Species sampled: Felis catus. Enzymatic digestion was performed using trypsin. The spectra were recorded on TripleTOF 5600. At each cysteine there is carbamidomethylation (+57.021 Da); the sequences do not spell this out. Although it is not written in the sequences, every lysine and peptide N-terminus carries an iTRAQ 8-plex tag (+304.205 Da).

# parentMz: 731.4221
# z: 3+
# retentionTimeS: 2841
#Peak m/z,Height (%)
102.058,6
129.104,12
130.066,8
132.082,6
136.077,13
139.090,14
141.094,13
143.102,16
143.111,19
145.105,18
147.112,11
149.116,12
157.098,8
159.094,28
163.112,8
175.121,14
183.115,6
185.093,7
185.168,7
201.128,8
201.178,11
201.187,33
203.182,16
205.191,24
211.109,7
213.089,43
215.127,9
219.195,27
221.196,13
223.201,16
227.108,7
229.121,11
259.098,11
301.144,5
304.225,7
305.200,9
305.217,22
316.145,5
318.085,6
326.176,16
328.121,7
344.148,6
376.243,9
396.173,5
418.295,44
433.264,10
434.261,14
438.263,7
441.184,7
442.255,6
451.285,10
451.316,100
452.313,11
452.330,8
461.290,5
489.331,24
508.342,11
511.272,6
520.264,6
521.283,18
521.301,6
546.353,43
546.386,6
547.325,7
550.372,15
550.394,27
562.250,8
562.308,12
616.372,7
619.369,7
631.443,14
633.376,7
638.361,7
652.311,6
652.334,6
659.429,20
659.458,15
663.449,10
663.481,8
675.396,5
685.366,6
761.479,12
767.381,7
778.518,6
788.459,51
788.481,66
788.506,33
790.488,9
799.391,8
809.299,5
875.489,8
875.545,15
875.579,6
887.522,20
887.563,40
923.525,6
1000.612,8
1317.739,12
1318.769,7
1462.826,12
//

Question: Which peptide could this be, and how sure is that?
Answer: LAGLEVLSDDPDLVK (prob. 0.99)

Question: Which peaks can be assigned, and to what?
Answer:
- 451.316: y1
- 788.481: b5
- 418.295: b1
- 546.353: b3
- 550.394: y2
- 489.331: b2
- 659.429: b4
- 875.545: y5
- 631.443: a4
- 761.479: y4-NH3